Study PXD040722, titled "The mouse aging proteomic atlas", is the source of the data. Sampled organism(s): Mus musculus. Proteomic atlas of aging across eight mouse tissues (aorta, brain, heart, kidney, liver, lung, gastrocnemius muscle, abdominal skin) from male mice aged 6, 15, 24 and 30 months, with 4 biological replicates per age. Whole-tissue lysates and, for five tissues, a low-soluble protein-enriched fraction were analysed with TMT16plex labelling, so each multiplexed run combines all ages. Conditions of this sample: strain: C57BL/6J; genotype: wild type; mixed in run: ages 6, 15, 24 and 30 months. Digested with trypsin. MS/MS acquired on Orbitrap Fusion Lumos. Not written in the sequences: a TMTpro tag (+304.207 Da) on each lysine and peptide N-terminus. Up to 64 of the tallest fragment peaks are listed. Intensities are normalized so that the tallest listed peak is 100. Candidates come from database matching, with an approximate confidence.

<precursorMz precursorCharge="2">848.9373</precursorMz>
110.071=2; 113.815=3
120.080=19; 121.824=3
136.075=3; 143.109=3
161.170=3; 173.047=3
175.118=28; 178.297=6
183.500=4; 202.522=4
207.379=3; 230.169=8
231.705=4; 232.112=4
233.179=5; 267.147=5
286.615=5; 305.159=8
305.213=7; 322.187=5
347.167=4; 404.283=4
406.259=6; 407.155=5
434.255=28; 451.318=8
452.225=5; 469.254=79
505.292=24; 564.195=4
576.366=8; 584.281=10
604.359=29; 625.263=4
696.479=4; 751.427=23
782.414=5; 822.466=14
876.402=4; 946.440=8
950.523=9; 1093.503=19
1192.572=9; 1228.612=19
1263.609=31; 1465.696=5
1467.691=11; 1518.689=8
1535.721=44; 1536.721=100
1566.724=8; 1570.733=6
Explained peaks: F immonium (120.080) | Y immonium (136.075) | y1 (175.118) | y2-NH3 (305.159) | tag ion (305.213) | y2 (322.187) | int FAQ (347.167) | a1 (406.259) | int QYD (407.155) | b1 (434.255) | y3-NH3 (452.225) | y3 (469.254) | b2 (505.292) | a3 (576.366) | y4 (584.281) | b3 (604.359) | b4 (751.427) | b5 (822.466) | y7 (946.440) | b6 (950.523) | y8 (1093.503) | y9 (1192.572) | b8 (1228.612) | y10 (1263.609)
Peptide: EAVFAQYDFFR
Confidence: confident
Other contenders: -
Modifications: only the fixed ones
Molecular formula: C75[13C]7H114N16[15N]2O21
Monoisotopic mass: 1695.8581 Da
Share of listed intensity explained: 59%
Backbone bonds with an ion: 10 of 10
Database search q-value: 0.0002
Observed mass: 1695.860 Da
Order not shown by the fragments: none